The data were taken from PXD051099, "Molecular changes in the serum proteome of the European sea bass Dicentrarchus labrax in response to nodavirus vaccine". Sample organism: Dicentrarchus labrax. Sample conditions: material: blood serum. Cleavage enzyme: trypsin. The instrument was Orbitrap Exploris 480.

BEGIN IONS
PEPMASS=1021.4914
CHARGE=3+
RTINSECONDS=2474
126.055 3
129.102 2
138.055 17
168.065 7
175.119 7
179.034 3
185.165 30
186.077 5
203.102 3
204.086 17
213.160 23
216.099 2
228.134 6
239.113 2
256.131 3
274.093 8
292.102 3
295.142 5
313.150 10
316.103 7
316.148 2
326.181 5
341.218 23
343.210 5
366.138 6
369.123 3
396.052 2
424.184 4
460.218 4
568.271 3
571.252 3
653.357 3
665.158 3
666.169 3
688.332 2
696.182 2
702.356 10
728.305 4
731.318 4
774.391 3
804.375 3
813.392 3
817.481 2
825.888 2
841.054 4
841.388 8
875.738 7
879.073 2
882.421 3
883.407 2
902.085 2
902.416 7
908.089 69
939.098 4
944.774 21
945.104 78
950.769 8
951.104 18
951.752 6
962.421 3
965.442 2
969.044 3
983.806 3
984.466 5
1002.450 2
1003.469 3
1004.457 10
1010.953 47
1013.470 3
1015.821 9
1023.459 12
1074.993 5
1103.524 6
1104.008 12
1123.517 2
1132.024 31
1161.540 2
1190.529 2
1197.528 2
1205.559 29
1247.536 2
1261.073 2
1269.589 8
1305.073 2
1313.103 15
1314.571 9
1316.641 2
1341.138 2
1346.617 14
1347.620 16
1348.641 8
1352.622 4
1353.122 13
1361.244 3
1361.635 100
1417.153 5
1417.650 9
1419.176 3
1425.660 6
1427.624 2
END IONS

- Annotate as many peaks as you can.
  175.119  y1 +R
343.210  y3 +PA
774.391  y7
1161.540  y10 +EEE
882.421  y15^2+
962.421  y16^2+ +C[Carbamidomethyl]
1010.953  y17^2+ +P
1074.993  y18^2+ +K
1103.524  y19^2+ +G
1132.024  y20^2+ +G
1205.559  y21^2+ +F
1269.589  y22^2+ +Q
1313.103  y23^2+ +S
1361.635  y24^2+ +P
908.089  y24^3+
1425.660  y25^2+ +Q
213.160  b2 +LV
341.218  b3 +Q
653.357  b6 +PSQ
326.181  y3-NH3
1002.450  y17-NH3^2+
1123.517  y20-NH3^2+
1261.073  y22-NH3^2+
1352.622  y24-H2O^2+
1353.122  y24-NH3^2+
1417.153  y25-NH3^2+
185.165  a2
1015.821  precursor-NH3^3+
216.099  int SQ
228.134  int VQ
295.142  int QPS-H2O
313.150  int QPS
460.218  int PSQF
1417.650  y25-NH3^2+ 13C

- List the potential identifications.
  LVQPSQFGGKPC[Carbamidomethyl]NFQGREEEAC[Carbamidomethyl]TVPAR (prob. 0.99)